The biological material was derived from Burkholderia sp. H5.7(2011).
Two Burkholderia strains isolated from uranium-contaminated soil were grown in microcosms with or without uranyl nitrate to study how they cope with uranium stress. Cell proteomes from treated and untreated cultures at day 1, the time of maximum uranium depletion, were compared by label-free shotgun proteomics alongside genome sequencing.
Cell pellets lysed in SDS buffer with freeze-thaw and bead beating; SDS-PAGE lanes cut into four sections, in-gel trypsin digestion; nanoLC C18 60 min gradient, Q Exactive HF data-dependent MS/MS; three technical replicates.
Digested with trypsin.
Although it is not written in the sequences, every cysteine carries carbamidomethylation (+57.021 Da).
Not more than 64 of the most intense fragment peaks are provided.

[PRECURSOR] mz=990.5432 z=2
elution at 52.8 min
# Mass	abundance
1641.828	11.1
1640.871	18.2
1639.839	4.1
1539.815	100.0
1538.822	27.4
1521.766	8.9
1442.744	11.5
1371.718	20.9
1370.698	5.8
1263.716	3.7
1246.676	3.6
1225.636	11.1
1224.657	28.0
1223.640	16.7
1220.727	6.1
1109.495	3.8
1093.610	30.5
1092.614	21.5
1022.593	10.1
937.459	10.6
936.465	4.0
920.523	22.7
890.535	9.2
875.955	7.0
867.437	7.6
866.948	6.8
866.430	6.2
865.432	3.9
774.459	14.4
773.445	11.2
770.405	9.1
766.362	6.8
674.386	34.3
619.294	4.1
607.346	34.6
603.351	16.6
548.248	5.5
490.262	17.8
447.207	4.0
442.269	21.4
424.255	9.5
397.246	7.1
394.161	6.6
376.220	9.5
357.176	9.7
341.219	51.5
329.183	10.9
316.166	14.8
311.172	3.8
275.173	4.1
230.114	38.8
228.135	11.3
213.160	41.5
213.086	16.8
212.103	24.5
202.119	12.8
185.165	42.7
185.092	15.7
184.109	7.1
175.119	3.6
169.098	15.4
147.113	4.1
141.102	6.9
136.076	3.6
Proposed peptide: IVQTPAFMTAFVALNTQK - near certain
Elemental formula: C91H146N22O25S
Explained intensity: 43%
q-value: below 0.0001
Observed mass: 1979.072 Da
Annotation: 147.11 y(1) | 185.17 a(2) | 213.16 b(2) | 275.17 y(2) | 311.17 int(VQT-H2O) | 316.17 int(PAF) | 329.18 int(VQT) | 341.22 b(3) | 376.22 y(3) | 424.26 b(4)-H2O | 442.27 b(4) | 447.21 int(PAFM) | 490.26 y(4) | 603.35 y(5) | 619.29 int(PAFMTA) | 674.39 y(6) | 773.45 y(7) | 875.96 y(16)-NH3 2+ | 920.52 y(8) | 1092.61 y(10) | 1223.64 y(11) | 1370.70 y(12) | 1521.77 y(14)-NH3 | 1538.82 y(14) | 1639.84 y(15)